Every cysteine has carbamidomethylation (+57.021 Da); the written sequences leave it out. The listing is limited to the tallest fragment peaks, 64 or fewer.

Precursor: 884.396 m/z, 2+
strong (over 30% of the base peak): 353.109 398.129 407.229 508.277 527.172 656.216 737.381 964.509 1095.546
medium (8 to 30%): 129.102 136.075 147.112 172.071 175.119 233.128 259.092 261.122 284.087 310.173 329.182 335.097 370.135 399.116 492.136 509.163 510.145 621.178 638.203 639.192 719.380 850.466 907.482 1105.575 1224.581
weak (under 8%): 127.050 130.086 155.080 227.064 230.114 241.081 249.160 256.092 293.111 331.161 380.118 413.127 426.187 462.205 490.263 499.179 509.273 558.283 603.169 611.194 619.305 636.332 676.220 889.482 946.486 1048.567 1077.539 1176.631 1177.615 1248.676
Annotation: 147.112 is y_1 | 310.173 is y_2 | 407.229 is y_3 | 508.277 is y_4 | 636.332 is y_5 | 737.381 is y_6 | 850.466 is y_7 | 907.482 is y_8 | 964.509 is y_9 | 1095.546 is y_10 | 1224.581 is y_11 | 129.102 is y_1-H2O | 130.086 is y_1-NH3 | 490.263 is y_4-H2O | 619.305 is y_5-NH3 | 719.380 is y_6-H2O | 889.482 is y_8-H2O | 946.486 is y_9-H2O | 1077.539 is y_10-H2O | 227.064 is b_2-NH3 | 284.087 is b_3-NH3 | 398.129 is b_4-NH3 | 527.172 is b_5-NH3 | 656.216 is b_6-NH3 | 172.071 is internal GN | 230.114 is internal TQ | 233.128 is internal PY-CO | 241.081 is internal EE-H2O | 259.092 is internal EE | 261.122 is internal PY | 329.182 is internal GGIT | 331.161 is internal TQT | 136.075 is imm Y
Suggested sequence: QDGNEEMGGITQTPYK
Conf.: very strong, 99%
Mods: none
Molecular formula: C73H114N20O29S
Calculated monoisotopic mass: 1766.7781 Da
Explained intensity: 73%
Protein: T-cell surface glycoprotein CD3 epsilon chain (CD3E, P07766)
Residues: 22-37
Order not fixed by the main ion series: Q1-E5

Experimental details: Organism(s): Homo sapiens. Sample conditions: clinical group: rheumatoid arthritis; material: CD19+ B cells; treatment: tocilizumab; time: 4 months; method: LC-MS/MS Q Exactive. The fragmentation method was HCD.